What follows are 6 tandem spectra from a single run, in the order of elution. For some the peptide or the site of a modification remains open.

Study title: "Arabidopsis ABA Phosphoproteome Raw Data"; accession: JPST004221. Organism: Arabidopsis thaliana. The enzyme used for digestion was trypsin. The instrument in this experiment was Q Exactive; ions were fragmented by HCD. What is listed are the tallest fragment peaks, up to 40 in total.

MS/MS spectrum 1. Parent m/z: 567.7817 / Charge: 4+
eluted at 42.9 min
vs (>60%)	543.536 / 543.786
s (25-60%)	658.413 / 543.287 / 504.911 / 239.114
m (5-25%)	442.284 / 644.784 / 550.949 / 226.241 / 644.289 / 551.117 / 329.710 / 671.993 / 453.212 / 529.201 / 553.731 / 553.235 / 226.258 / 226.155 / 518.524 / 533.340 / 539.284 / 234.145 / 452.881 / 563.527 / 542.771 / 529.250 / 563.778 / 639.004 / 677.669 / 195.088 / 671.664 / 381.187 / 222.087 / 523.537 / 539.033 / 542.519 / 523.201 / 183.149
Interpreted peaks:
| m/z | ion |
|---|---|
| 234.145 | y2 +SK |
| 658.413 | y6 |
| 329.710 | y6²⁺ |
| 442.284 | y8²⁺ +PK |
| 542.519 | y18⁴⁺ |
| 239.114 | b2 +TH |
| 381.187 | b6²⁺ |
| 553.235 | b9²⁺ +DND |
| 533.340 | y10-H3PO4²⁺ |
| 644.289 | b11-H3PO4²⁺ |
| 543.287 | prec-H3PO4⁴⁺ |
| 563.527 | prec-NH3⁴⁺ |
| 542.771 | y18⁴⁺ iso1 |
| 543.536 | prec-H3PO4⁴⁺ iso1 |
| 543.786 | prec-H3PO4⁴⁺ iso2 |
| 563.778 | prec-NH3⁴⁺ iso1 |
| 644.784 | b11-H3PO4²⁺ iso1 |
Match: THQKEHDNDLS(+79.97)PKPITLSK, high, 90%

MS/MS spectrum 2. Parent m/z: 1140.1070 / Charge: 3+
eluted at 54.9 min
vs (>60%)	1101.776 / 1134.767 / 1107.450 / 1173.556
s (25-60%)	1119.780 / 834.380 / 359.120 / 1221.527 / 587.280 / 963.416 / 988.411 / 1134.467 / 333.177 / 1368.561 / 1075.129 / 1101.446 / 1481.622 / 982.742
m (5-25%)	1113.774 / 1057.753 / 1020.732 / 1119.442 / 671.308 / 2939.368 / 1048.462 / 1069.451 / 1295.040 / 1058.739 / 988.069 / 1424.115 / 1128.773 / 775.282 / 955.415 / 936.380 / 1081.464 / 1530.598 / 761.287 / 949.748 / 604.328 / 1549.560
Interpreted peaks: none
Match: unknown

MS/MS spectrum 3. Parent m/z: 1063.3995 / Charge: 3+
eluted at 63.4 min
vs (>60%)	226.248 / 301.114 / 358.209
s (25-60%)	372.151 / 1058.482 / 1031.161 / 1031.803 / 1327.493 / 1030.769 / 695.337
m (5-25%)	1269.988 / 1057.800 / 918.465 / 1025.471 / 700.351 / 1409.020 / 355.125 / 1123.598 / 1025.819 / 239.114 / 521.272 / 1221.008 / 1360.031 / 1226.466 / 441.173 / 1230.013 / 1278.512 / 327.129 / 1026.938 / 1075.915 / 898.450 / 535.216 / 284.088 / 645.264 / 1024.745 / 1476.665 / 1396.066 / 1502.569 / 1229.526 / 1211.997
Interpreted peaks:
| m/z | ion |
|---|---|
| 358.209 | y3 +PNK |
| 521.272 | y4 +Y |
| 695.337 | y6 +SS |
| 1075.915 | y18²⁺ |
| 1226.466 | y21²⁺ +GED |
| 1269.988 | y22²⁺ +S |
| 1327.493 | y23²⁺ +D |
| 1409.020 | y24²⁺ +Y |
| 301.114 | b3 +AND |
| 372.151 | b4 +A |
| 535.216 | b5 +Y |
| 1026.938 | y18-H3PO4²⁺ |
| 1278.512 | y23-H3PO4²⁺ |
| 1360.031 | y24-H3PO4²⁺ |
| 284.088 | b3-NH3 |
| 355.125 | b4-NH3 |
Match: ANDAYDSGEDGYDSSRDEIS(+79.97)S(+79.97)VSSYPNK, very low, 30%; alternatively ANDAYDSGEDGYDS(+79.97)SRDEIS(+79.97)SVSSYPNK, very low, 10%; alternatively ANDAYDSGEDGYDSS(+79.97)RDEIS(+79.97)SVSSYPNK, very low, 10%; alternatively ANDAYDSGEDGYDS(+79.97)SRDEISS(+79.97)VSSYPNK, very low, 10%

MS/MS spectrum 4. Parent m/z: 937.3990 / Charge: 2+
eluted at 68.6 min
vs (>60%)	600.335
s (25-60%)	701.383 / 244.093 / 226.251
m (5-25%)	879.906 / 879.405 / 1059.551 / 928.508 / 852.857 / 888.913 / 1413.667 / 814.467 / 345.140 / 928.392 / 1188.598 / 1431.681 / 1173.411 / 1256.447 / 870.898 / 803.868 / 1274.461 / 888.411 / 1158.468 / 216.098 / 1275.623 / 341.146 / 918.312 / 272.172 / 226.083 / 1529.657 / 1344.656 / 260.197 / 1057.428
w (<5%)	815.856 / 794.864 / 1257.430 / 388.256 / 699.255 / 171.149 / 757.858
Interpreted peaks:
| m/z | ion |
|---|---|
| 260.197 | y2 +LK |
| 388.256 | y3 +Q |
| 600.335 | y5 +PD |
| 701.383 | y6 +T |
| 814.467 | y7 +L |
| 928.508 | y8 +N |
| 1059.551 | y9 +M |
| 1188.598 | y10 +E |
| 1275.623 | y11 +S |
| 1529.657 | y13 +SS(+79.97) |
| 815.856 | y14²⁺ +T |
| 244.093 | b2 +NE |
| 345.140 | b3 +T |
| 1173.411 | b10 |
| 1274.461 | b11 +T |
| 1344.656 | y12-H3PO4 |
| 1431.681 | y13-H3PO4 |
| 226.083 | b2-H2O |
| 1256.447 | b11-H2O |
| 1257.430 | b11-NH3 |
| 216.098 | a2 |
| 888.411 | prec-H3PO4²⁺ |
| 928.392 | prec-H2O²⁺ |
| 341.146 | int(PDQ) |
| 888.913 | prec-H3PO4²⁺ iso1 |
Match: NETSS(+79.97)SEMNLTPDQLK, low, 60%; alternatively NETS(+79.97)SSEMNLTPDQLK, very low, 35%

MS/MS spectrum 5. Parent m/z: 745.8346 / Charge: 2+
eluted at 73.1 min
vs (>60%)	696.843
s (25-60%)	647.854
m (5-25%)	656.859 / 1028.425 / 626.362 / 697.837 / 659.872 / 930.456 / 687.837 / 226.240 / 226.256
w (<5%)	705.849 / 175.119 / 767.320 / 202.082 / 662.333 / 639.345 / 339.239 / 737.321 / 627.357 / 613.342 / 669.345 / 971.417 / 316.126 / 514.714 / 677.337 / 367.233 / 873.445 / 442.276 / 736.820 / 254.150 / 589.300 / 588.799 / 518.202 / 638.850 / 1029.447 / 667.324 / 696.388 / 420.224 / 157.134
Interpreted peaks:
| m/z | ion |
|---|---|
| 175.119 | y1 +R |
| 442.276 | y4 +GPI |
| 626.362 | y6 +PS |
| 588.799 | y10²⁺ |
| 662.333 | y11²⁺ +F |
| 613.342 | y11-H3PO4²⁺ |
| 767.320 | b6-H3PO4 |
| 696.843 | prec-H3PO4²⁺ |
| 736.820 | prec-H2O²⁺ |
| 737.321 | prec-NH3²⁺ |
| 589.300 | y10²⁺ iso1 |
Match: S(+79.97)FNLRS(+79.97)PSGPIR, high, 90%

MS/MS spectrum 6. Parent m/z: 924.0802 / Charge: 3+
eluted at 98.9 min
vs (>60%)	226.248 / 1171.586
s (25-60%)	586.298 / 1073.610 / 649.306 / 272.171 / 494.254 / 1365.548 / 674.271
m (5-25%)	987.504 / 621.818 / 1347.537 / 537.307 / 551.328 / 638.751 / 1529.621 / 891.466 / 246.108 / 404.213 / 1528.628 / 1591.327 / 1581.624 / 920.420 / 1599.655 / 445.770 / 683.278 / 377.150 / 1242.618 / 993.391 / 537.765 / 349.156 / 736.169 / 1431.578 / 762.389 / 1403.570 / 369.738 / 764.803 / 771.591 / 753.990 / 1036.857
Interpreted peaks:
| m/z | ion |
|---|---|
| 272.171 | y2 +PR |
| 649.306 | y5 +PLS(+79.97) |
| 762.389 | y6 +L |
| 987.504 | y8 +PQ |
| 494.254 | y8²⁺ |
| 537.765 | y9²⁺ +S |
| 1171.586 | y10 +P |
| 586.298 | y10²⁺ |
| 1242.618 | y11 +A |
| 621.818 | y11²⁺ |
| 246.108 | b3 +TSG |
| 377.150 | b4 +M |
| 993.391 | b10 |
| 1365.548 | b14 |
| 1528.628 | b15 +Y |
| 1599.655 | b16 +A |
| 551.328 | y5-H3PO4 |
| 1073.610 | y10-H3PO4 |
| 537.307 | y10-H3PO4²⁺ |
| 1347.537 | b14-H2O |
| 1581.624 | b16-H2O |
| 349.156 | a4 |
| 1529.621 | b15 iso1 |
Match: TSGMPSETSDVDSAYAPSPQLPLS(+79.97)PR, high, 90%